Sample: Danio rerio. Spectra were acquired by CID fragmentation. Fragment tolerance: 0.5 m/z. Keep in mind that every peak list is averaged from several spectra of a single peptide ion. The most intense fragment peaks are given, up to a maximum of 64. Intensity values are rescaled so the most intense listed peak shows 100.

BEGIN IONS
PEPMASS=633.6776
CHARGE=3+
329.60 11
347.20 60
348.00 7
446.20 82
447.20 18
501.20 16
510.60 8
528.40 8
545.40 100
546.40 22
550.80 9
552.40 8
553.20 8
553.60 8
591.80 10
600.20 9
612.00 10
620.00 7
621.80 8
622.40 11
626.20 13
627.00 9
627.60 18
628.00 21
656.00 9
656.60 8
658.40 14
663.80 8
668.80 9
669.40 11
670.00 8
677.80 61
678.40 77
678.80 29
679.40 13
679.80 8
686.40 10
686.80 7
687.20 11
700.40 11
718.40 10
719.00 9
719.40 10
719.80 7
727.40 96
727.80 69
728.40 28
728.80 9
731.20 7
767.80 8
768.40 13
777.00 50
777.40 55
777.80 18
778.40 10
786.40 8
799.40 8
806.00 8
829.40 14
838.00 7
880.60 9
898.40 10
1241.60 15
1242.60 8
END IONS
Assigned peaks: y5 545.40; b14++ 727.40; y4 446.20; b13++ 677.80; y3 347.20; b15++ 777.40; y5 isotope 546.40; precursor-H2O+++ 628.00; y4 isotope 447.20; y9++ 501.20; b12 1241.60; y6 658.40; b7 700.40; b14-H2O++ 718.40; y13++ 686.40; b9 898.40; y10++ 550.80; y11++ 600.20; b5 528.40; b15-H2O++ 767.80; b12++ 621.80; y15++ 786.40; b8 799.40; b12 isotope 1242.60
Match: LITSIGDVVNNDIVVGDR (confidence 99%)
Modifications: none | Chemical formula: C81H139N23O29 | Calculated monoisotopic mass: 1898.0109 Da